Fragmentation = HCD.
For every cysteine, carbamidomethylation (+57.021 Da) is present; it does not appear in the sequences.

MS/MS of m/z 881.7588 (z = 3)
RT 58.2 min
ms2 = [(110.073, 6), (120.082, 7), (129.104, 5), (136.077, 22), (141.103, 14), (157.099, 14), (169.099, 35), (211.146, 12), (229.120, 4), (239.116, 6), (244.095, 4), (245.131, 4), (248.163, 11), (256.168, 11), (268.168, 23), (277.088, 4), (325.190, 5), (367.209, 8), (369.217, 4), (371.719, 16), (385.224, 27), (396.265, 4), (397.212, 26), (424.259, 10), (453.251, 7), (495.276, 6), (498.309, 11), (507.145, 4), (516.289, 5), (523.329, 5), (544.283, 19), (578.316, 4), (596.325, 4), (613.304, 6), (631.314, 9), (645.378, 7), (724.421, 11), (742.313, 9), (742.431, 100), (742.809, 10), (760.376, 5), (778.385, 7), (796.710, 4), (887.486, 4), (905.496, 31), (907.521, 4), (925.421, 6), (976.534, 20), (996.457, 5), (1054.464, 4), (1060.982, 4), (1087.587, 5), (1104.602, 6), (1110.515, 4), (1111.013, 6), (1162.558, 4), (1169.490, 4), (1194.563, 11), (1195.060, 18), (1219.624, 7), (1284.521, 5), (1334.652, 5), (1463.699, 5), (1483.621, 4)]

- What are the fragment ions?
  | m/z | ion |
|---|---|
| 248.163 | y2 |
| 385.224 | y3 |
| 498.309 | y4 |
| 645.378 | y5 |
| 742.431 | y6 |
| 371.719 | y6^2 |
| 905.496 | y7 |
| 453.251 | y7^2 |
| 976.534 | y8 |
| 1104.602 | y9 |
| 1219.624 | y10 |
| 1334.652 | y11 |
| 1463.699 | y12 |
| 996.457 | y16^2 |
| 1060.982 | y17^2 |
| 1110.515 | y18^2 |
| 1194.563 | y20^2 |
| 796.710 | y20^3 |
| 157.099 | b2 |
| 256.168 | b3 |
| 424.259 | b5 |
| 523.329 | b6 |
| 367.209 | y3-H2O |
| 724.421 | y6-H2O |
| 887.486 | y7-H2O |
| 544.283 | y9-NH3^2 |
| 1162.558 | y20-CH4SO^2 |
| 129.104 | a2 |
| 396.265 | a5 |
| 141.103 | int. PA-CO |
| 169.099 | int. PA |
| 229.120 | int. VE |
| 239.116 | int. HT |
| 244.095 | int. DQ |
| 245.131 | int. PF |
| 268.168 | int. VPA |
| 277.088 | int. M[Oxidation]E |
| 325.190 | int. GVPA |
| 397.212 | int. PAVE |
| 495.276 | int. PFLH |
| 507.145 | int. M[Oxidation]EDD |
| 596.325 | int. PFLHT |
| 631.314 | int. PAVEFS |
| 110.073 | imm H |
| 120.082 | imm F |
| 136.077 | imm Y |
| 1111.013 | y18^2+i |
| 1195.060 | y20^2+i |

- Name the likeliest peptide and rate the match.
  {"VGVPAVEFSFM[Oxidation]EDDQAYPFLHTK": 0.99}